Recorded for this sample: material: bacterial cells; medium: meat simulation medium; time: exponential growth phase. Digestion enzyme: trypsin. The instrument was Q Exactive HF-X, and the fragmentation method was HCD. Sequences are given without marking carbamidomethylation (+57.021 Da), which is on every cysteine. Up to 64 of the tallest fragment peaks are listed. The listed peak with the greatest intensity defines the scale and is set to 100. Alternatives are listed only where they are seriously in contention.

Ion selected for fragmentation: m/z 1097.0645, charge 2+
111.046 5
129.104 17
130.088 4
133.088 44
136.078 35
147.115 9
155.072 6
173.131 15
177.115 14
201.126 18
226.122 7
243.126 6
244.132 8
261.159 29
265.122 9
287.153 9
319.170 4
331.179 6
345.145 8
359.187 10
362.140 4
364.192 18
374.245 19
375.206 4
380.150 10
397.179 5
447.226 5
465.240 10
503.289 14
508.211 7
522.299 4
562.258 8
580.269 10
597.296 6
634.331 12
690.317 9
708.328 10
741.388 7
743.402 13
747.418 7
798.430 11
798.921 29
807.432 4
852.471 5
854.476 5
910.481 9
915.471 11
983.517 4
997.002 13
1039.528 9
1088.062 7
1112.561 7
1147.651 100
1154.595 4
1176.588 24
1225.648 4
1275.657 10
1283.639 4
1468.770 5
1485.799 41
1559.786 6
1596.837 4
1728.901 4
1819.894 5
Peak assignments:
147.115  y1
261.159  y2
374.245  y3
503.289  y4
634.331  y5
747.418  y6
910.481  y7
1039.528  y8
1176.588  y9
1275.657  y10
1485.799  y12
743.402  y12^2
807.432  y13^2
1728.901  y14
915.471  y15^2
997.002  y16^2
201.126  b2
364.192  b3
465.240  b4
580.269  b5
708.328  b6
1154.595  b10
1283.639  b11
1559.786  b13
1819.894  b15
129.104  y1-H2O
130.088  y1-NH3
244.132  y2-NH3
1468.770  y12-NH3
1596.837  y13-NH3
798.430  y13-H2O^2
798.921  y13-NH3^2
447.226  b4-H2O
562.258  b5-H2O
690.317  b6-H2O
173.131  a2
1088.062  p-H2O^2
226.122  internal-QP
265.122  internal-YT
345.145  internal-TDQ
362.140  internal-YTD-H2O
380.150  internal-YTD
508.211  internal-YTDQ
136.078  imm(Y)
Suggested sequence: SLYTDQPIVHEYLMELNK (prob. 99%)
Modified residues: none
Monoisotopic mass: 2192.0824 Da
Precursor mass error: +14.6 ppm
Explained intensity: 67%
Bonds covered: 15 of 17
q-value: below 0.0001
From protein: Alpha,alpha-phosphotrehalase (treC, A0A7Z8D0K5)
Order taken from the database: S1-L2, P7-I8